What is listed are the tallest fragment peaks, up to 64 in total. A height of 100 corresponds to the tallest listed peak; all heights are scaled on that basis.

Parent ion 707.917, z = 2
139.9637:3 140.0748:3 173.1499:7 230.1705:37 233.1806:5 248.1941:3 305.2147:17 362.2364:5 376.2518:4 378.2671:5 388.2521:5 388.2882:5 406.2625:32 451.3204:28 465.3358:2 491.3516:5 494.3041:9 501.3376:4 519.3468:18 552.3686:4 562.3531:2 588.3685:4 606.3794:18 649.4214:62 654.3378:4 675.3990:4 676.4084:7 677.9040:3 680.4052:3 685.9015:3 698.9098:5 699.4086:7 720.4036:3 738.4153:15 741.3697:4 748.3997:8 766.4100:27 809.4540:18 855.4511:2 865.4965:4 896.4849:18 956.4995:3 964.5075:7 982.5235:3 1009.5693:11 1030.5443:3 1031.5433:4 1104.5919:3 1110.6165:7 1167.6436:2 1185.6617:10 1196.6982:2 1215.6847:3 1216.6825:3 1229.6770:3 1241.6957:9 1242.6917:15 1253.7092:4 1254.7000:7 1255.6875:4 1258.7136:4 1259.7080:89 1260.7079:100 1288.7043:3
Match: (tmtpro)-TLSC(cam)PTK(tmtpro) (firm)
Modified residues: a TMTpro tag on the N-terminus, carbamidomethylation on C4 and a TMTpro tag on K7
Intensity explained: 44%
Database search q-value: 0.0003
Labelled peaks: 451.3204: y1 | 552.3686: y2 | 649.4214: y3 | 809.4540: y4 | 896.4849: y5 | 1009.5693: y6 | 406.2625: b1 | 519.3468: b2 | 606.3794: b3 | 766.4100: b4 | 964.5075: b6 | 501.3376: b2-H2O | 588.3685: b3-H2O | 748.3997: b4-H2O | 378.2671: a1 | 491.3516: a2 | 738.4153: a4 | 698.9098: p-H2O 2+ | 699.4086: p-NH3 2+ | 305.2147: tag ion

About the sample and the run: Sample origin: Homo sapiens. Experimental condition: material: cells; health: childhood B cell precursor acute lymphoblastic leukemia; extract: soluble protein after heat treatment; fraction: 57. Digestion was done with trypsin. Instrument = Q Exactive HF; fragmentation = HCD.